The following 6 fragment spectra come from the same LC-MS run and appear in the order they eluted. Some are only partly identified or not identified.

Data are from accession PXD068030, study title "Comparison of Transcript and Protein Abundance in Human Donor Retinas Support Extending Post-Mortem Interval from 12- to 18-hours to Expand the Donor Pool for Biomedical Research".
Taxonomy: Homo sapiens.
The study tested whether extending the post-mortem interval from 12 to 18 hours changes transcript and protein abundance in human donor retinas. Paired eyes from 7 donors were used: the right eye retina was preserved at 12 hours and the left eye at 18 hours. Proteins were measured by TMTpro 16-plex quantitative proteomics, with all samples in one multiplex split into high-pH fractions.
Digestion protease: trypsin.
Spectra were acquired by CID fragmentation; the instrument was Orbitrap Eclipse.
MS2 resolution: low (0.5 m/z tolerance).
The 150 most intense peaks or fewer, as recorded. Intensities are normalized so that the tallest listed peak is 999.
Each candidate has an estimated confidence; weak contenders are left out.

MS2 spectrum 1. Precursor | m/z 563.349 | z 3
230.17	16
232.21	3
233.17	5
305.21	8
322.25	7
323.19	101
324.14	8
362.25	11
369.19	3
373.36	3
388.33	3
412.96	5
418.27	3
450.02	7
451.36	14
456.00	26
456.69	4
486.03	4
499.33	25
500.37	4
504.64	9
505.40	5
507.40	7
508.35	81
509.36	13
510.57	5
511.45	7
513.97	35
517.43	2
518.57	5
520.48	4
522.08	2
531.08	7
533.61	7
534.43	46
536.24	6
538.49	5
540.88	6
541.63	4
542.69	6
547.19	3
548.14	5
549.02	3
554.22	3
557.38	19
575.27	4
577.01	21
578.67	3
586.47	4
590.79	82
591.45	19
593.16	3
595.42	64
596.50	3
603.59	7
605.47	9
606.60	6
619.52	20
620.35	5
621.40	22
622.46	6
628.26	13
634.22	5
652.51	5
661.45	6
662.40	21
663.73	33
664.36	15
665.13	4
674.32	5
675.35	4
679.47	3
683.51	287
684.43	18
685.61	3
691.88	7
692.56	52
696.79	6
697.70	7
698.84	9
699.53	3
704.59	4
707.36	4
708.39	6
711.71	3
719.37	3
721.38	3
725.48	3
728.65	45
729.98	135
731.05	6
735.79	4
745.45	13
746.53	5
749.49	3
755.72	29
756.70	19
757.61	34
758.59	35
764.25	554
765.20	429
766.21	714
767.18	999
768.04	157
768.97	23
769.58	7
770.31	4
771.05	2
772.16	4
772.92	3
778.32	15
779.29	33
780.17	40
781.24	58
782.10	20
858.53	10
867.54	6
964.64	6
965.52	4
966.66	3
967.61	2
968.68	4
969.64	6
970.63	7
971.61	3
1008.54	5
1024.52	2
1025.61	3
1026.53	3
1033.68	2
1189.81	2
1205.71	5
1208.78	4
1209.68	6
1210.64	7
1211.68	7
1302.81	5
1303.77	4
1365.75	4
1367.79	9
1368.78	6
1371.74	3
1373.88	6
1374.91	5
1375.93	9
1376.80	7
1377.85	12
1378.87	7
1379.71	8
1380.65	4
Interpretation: unassigned

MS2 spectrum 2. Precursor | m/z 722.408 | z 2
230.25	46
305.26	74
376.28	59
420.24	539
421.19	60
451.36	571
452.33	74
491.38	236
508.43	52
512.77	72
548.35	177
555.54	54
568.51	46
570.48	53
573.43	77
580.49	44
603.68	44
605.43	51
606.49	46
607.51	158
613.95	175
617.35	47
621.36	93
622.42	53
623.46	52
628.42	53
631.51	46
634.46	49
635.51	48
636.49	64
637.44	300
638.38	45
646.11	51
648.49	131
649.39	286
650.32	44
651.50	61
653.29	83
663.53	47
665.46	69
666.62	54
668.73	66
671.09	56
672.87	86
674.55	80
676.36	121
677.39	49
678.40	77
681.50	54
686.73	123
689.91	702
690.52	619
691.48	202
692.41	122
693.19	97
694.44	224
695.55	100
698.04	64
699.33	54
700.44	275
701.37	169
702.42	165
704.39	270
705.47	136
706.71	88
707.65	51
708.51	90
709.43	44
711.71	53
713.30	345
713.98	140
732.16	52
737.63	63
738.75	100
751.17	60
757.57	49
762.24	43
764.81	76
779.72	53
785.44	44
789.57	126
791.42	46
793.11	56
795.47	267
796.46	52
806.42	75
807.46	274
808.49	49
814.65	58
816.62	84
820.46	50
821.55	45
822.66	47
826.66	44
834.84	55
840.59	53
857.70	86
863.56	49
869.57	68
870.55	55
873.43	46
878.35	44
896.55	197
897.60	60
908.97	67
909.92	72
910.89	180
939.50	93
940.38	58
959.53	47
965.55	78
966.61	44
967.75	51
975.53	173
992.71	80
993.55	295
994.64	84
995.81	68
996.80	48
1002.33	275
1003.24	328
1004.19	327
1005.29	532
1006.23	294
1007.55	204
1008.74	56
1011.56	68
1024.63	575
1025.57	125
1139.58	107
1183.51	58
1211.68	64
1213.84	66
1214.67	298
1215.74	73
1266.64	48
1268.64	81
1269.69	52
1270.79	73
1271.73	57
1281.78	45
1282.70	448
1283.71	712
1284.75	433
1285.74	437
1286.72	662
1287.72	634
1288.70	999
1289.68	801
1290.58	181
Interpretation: (tmtpro)-DQTASWK(tmtpro)
Probability correct: 35%
Matched peaks:
451.36	y1
637.44	y2
795.47	y4
896.55	y5
1024.63	y6
420.24	b1
548.35	b2
649.39	b3
807.46	b5
993.55	b6
1007.55	y6-NH3
975.53	b6-H2O
621.36	a3
713.30	prec-H2O++
421.19	b1 iso1
452.33	y1 iso1
638.38	y2 iso1
650.32	b3 iso1
796.46	y4 iso1
808.49	b5 iso1
897.60	y5 iso1
994.64	b6 iso1
1008.74	y6-NH3 iso1
1025.57	y6 iso1

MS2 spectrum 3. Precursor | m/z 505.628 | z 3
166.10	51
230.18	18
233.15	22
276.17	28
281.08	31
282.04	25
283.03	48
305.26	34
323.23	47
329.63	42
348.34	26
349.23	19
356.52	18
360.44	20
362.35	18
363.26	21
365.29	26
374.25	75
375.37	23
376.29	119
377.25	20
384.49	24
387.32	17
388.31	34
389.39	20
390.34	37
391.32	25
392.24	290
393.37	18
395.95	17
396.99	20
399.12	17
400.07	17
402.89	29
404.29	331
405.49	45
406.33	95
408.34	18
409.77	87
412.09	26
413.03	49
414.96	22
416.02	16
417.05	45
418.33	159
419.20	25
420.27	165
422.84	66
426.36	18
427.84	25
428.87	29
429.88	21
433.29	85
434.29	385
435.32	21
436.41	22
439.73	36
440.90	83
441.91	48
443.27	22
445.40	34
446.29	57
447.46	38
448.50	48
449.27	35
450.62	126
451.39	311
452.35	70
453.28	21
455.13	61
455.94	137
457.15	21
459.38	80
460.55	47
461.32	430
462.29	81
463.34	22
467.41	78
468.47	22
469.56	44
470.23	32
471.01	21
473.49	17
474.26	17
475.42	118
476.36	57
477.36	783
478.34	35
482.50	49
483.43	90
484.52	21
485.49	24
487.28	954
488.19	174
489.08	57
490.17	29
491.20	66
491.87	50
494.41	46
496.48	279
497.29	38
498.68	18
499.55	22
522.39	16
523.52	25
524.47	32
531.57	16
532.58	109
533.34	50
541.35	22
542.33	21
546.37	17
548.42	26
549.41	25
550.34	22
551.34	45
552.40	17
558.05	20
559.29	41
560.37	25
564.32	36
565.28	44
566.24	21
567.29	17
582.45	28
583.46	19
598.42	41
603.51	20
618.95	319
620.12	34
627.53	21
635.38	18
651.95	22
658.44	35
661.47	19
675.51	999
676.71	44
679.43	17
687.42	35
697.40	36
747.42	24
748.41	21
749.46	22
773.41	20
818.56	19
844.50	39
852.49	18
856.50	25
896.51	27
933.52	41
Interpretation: unknown

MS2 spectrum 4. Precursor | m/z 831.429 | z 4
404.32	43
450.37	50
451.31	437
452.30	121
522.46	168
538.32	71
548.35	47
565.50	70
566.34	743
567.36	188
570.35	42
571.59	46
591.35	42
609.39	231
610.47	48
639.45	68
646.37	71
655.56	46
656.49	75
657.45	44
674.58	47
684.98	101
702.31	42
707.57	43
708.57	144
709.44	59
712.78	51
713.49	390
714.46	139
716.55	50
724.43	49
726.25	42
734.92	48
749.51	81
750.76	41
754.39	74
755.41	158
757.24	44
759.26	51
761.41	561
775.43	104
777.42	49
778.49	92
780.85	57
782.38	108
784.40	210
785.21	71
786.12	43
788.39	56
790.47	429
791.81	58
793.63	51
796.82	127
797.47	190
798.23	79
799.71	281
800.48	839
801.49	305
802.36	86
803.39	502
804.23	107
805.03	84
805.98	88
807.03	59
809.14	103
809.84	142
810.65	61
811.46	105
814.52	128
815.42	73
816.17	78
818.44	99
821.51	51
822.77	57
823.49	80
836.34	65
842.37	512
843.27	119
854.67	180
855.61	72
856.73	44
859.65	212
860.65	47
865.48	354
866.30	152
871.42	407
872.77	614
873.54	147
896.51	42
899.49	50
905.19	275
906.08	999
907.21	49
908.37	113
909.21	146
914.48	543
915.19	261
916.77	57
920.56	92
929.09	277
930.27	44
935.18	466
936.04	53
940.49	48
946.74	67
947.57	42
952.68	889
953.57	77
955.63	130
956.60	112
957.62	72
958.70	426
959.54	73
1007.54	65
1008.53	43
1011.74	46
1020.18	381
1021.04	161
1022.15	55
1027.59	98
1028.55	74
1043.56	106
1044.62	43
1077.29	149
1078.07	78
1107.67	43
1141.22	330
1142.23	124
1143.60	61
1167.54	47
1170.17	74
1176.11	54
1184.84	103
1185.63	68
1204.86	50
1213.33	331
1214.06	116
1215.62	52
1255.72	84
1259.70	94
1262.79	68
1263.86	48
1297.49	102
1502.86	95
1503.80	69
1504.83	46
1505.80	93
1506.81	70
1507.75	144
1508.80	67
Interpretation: unidentified

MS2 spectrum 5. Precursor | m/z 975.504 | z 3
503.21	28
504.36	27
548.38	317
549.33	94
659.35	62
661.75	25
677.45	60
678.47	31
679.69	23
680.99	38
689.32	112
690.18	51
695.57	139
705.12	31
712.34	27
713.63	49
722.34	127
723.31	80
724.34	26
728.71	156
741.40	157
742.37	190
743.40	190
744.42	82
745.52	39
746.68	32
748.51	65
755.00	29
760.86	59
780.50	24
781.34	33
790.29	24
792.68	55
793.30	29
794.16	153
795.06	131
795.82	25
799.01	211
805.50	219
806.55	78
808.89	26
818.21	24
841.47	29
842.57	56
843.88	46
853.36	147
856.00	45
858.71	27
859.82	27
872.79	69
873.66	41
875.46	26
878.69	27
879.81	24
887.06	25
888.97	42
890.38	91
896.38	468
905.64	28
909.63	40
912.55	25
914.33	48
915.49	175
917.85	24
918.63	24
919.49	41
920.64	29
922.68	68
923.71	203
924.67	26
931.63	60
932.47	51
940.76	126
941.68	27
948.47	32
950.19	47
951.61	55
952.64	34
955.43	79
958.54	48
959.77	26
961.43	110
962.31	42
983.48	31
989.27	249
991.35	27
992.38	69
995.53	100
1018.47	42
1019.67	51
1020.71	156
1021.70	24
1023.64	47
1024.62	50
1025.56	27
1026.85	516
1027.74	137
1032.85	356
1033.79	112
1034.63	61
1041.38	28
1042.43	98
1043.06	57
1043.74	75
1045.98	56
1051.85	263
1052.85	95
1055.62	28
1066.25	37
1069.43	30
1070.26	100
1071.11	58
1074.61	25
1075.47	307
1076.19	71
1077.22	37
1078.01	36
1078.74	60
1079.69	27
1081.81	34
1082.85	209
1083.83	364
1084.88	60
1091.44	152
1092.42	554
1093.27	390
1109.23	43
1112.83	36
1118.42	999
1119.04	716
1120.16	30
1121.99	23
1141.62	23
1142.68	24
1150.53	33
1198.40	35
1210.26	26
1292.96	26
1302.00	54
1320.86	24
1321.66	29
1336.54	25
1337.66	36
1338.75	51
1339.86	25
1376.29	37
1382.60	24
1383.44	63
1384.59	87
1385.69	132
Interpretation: no reliable match

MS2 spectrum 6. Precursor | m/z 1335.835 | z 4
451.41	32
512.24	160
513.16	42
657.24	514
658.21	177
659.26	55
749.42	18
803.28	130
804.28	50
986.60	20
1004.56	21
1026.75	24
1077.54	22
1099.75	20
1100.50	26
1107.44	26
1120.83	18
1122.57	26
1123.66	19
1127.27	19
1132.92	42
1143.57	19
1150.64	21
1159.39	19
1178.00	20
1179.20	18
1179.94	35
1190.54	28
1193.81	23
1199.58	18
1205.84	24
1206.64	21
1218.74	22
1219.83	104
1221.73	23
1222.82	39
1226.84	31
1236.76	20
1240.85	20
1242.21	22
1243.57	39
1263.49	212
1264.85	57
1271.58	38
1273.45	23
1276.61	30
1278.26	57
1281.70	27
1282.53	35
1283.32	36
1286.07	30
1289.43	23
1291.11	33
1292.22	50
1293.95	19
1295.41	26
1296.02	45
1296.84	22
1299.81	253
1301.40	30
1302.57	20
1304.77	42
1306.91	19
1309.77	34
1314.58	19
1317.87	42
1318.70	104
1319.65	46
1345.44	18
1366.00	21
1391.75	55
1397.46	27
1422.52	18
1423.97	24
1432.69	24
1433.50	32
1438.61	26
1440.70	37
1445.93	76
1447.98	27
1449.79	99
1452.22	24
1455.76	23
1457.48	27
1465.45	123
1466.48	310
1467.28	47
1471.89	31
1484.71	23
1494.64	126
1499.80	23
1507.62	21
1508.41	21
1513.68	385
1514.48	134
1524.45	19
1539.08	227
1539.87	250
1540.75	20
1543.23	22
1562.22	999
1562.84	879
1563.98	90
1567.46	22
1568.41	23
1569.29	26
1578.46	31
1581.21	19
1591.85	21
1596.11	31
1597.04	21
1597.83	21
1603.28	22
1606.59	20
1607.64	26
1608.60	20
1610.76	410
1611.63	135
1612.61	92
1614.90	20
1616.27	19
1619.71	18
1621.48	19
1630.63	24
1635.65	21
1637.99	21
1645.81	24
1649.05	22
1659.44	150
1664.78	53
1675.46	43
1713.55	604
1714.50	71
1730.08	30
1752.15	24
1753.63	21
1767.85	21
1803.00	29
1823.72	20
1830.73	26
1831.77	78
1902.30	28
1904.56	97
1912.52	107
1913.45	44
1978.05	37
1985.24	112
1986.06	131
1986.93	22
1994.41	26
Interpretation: no peptide assigned